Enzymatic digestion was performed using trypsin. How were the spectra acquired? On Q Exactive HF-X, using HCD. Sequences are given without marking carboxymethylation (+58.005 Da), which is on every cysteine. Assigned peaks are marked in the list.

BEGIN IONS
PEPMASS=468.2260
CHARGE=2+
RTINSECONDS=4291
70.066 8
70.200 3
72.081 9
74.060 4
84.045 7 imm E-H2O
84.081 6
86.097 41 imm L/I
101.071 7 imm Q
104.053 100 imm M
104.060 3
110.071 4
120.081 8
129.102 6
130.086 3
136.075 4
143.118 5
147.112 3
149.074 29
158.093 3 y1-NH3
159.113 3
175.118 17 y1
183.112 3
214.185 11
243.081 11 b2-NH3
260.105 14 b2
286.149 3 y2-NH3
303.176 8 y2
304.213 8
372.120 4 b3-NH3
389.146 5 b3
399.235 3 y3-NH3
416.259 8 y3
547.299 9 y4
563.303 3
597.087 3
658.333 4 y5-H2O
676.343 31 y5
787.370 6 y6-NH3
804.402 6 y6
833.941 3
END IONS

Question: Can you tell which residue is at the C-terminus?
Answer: R, arginine.

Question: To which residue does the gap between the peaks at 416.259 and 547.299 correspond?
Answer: Observed 131.040, residue mass 131.040, matched to methionine (M).

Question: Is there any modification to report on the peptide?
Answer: No reportable modification.

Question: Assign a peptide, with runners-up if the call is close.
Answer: MQEMLQR
Confidence in the match: confident, 99%
Could also be: -

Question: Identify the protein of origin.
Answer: Septin (SEPTIN5, A0A5F4WF43, Callithrix jacchus), residues 364 to 370; the same sequence is also encoded elsewhere (other genes: 1).

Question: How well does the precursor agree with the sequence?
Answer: +1.1 ppm, based on a calculated m/z of 468.2255.

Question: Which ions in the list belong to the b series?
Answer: b2 and b3.

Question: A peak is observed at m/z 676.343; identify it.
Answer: m/z 676.343 corresponds to y5, i.e. the last 5 residues (EMLQR), charge 1+.